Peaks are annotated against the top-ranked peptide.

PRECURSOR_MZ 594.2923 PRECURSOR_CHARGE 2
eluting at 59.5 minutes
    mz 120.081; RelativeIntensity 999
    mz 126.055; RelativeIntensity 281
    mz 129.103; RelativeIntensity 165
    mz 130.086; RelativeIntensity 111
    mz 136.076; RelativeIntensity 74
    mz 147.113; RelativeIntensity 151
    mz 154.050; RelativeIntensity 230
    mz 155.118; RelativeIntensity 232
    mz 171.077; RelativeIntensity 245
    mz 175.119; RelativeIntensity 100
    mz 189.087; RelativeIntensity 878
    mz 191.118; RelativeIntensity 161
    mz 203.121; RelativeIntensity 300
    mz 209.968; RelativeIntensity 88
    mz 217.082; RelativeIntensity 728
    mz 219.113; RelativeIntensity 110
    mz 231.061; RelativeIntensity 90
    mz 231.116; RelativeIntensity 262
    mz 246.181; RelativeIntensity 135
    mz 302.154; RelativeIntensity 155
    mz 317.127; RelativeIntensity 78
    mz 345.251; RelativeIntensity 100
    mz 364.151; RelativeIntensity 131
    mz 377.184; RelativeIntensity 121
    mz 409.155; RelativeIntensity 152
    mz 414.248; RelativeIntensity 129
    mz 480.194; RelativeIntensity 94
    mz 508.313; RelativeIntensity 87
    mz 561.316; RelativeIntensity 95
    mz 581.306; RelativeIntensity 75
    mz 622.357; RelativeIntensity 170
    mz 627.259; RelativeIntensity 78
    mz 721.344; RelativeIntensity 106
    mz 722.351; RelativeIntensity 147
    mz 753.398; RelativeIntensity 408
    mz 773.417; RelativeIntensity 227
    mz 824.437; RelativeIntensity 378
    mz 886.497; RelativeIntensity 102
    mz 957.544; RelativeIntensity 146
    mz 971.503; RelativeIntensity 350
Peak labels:
120.081,immonium F
129.103,y1-H2O
130.086,y1-NH3
136.076,immonium Y
147.113,y1
189.087,a2
191.118,internal FA-CO
217.082,b2
219.113,internal FA
246.181,y2
317.127,internal AMN
345.251,y3
364.151,b3
377.184,internal NYV
409.155,internal MNY
480.194,internal AMNY
508.313,y4
622.357,y5
753.398,y6
824.437,y7
971.503,y8
Interpretation: SEFAMNYVVK (0.99)
Modifications: none
Monoisotopic mass: 1186.5692 Da
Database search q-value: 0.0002
Order not fixed by the main ion series: S1-E2

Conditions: The analysed material came from Clostridioides difficile 630. Sample conditions: strain: 630; material: spores; extract: total spore proteins, urea 8 M. Proteolysis: trypsin. Acquisition details: instrument Q Exactive HF, fragmentation HCD.